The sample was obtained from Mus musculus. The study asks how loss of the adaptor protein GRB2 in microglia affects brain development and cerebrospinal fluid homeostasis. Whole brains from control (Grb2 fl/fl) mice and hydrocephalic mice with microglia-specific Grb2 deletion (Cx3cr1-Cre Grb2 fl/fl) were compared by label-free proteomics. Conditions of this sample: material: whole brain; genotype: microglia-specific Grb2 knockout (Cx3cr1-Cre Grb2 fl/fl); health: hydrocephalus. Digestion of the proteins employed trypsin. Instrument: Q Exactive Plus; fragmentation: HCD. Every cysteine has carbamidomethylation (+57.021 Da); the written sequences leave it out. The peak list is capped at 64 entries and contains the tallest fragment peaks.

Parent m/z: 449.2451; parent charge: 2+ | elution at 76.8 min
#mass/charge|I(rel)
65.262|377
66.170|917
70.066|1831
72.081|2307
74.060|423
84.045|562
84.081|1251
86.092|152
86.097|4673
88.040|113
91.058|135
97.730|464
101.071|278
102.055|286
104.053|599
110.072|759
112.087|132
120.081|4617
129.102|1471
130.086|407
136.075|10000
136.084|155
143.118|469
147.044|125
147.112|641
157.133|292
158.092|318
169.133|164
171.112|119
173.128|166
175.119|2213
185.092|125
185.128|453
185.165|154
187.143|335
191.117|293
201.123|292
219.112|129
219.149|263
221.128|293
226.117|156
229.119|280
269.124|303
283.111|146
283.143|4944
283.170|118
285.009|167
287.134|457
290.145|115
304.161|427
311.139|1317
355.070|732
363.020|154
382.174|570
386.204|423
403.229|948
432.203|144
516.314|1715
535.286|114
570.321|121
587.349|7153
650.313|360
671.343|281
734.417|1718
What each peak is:
175.119 → y1 +R
304.161 → y2 +E
403.229 → y3 +V
516.314 → y4 +L
587.349 → y5 +A
734.417 → y6 +F
311.139 → b2 +YF
382.174 → b3 +A
158.092 → y1-NH3
287.134 → y2-NH3
386.204 → y3-NH3
570.321 → y5-NH3
283.143 → a2
157.133 → internal-AL-CO
185.128 → internal-AL
191.117 → internal-FA-CO
201.123 → internal-VE-CO
219.112 → internal-FA
229.119 → internal-VE
72.081 → imm V
84.045 → imm E-H2O
86.097 → imm L/I
102.055 → imm E
112.087 → imm R-NH3
120.081 → imm F
136.075 → imm Y
Possible peptides:
  YFALVER | secure
Formula: C43H64N10O11 | Share of listed intensity explained: 76% | Backbone bonds with an ion: 6 of 6 | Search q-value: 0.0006 | Protein: Vacuolar protein sorting-associated protein 51 homolog (Vps51, Q3UVL4) | Organism: Mus musculus | Precursor neutral mass: 896.476 Da | Residues the ladder does not order: none